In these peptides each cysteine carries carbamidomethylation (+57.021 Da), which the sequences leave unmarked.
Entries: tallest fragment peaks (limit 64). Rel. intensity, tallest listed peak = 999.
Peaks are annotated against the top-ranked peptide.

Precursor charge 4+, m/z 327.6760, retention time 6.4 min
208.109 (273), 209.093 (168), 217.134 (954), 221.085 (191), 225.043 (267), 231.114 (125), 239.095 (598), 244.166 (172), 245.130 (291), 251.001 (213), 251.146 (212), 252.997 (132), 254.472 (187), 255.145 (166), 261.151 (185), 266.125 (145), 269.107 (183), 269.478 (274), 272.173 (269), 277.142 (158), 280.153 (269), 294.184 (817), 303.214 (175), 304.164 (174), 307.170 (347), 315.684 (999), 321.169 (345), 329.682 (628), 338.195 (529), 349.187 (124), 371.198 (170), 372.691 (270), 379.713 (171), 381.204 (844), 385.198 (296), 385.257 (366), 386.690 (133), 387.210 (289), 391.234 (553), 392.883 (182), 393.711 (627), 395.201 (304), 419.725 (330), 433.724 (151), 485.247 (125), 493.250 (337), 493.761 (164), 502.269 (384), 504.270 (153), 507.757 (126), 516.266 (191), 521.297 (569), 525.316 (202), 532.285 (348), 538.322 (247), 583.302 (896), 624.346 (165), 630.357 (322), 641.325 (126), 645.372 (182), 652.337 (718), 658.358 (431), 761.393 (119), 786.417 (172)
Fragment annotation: y2 +FK 294.184, y3 +P 391.234, y9³⁺ 392.883, b2 +MH 269.107, b5 +RLN 652.337, b6²⁺ +H 395.201, b8²⁺ +QP 507.757, y4-NH3 502.269, b6-NH3²⁺ 386.690
Best match: MHRLNHQPFK
Match confidence: high, 99%
Mass error: +2.4 ppm
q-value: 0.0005
Protein: Basic juvenile hormone-suppressible protein 1 (LOC113509921, A0A6J1WF64)
Measured neutral mass: 1306.675 Da
Order taken from the database: R3-N5, F9-K10

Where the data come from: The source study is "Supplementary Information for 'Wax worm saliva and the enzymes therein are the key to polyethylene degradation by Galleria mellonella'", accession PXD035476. The sample analysed here came from Galleria mellonella. Sample conditions: material: saliva; time: larva; medium: beeswax. Proteins were proteolysed with trypsin. Acquisition instrument: Q Exactive HF.